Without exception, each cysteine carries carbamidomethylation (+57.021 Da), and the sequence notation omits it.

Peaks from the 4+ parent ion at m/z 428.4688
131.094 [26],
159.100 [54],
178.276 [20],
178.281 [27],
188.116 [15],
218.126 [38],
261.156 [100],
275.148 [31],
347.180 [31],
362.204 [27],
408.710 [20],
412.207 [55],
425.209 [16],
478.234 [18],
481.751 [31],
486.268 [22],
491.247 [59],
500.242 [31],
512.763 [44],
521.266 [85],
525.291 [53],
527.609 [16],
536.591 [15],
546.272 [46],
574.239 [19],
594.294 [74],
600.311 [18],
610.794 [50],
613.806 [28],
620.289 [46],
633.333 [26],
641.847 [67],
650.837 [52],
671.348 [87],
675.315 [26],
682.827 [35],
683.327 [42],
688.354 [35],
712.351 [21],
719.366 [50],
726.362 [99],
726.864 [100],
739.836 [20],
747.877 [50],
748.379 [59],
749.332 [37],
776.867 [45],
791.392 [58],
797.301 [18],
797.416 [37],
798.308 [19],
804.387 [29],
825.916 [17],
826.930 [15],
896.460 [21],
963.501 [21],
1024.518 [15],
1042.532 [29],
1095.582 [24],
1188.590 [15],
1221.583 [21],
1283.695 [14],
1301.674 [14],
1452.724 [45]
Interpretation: DKQPNAQPQYLHGSK
Posterior probability: 0.99
Runners-up: none in contention
PTMs: none; Formula: C74H115N23O24; Precursor mass error: -1.4 ppm; Bonds covered: 11 of 14; Protein match: Cytoplasmic FMR1-interacting protein 1 (Cyfip1, Q7TMB8); Observed mass: 1709.846 Da
Peak identities: 131.094 (z1), 218.126 (z2), 261.156 (c2), 275.148 (z3), 408.710 (z7++), 412.207 (z4), 486.268 (c4), 512.763 (c9++), 521.266 (z9++), 525.291 (z5), 594.294 (c10++), 600.311 (c5), 613.806 (z11++), 650.837 (c11++), 671.348 (c6), 688.354 (z6), 719.366 (c12++), 726.362 (z13++), 726.864 (z13++ isotope), 747.877 (c13++), 748.379 (c13++ isotope), 791.392 (c14++), 896.460 (c8), 1024.518 (c9), 1042.532 (z9+H), 1452.724 (z13+H)

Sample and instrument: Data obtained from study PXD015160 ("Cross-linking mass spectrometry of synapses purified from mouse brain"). Biological source: Mus musculus. The sample: material: hippocampal synaptosomes; treatment: DSSO cross-linking. Digest: trypsin. Spectra were acquired by ETD fragmentation; the instrument was LTQ Orbitrap.